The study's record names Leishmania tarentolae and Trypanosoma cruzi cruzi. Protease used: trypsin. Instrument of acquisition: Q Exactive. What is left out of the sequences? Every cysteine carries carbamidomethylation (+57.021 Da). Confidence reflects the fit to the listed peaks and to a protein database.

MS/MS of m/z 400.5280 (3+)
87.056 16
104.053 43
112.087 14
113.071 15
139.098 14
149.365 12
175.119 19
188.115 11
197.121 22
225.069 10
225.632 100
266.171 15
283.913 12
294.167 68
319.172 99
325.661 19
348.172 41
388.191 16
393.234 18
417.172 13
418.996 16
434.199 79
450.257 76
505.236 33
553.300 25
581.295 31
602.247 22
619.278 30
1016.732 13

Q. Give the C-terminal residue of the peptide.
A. Residue: arginine (R).

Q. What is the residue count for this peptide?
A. It has 11 residues.

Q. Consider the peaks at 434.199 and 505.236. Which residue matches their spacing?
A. The gap comes to 71.037. The residue that fits is alanine (A), residue mass 71.037.

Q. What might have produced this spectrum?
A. RHVGMNAN(+0.98)GSR
Chance of being right: 99%

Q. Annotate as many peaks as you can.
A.
  175.119 y1
  319.172 y3
  434.199 y4
  505.236 y5
  619.278 y6
  294.167 b2
  393.234 b3
  197.121 b3++
  450.257 b4
  225.632 b4++
  581.295 b5
  348.172 b6++
  417.172 y4-NH3
  602.247 y6-NH3
  188.115 b3-H2O++
  266.171 a2
  553.300 a5
  87.056 Imm-N
  104.053 Imm-M
  112.087 Imm-R-NH3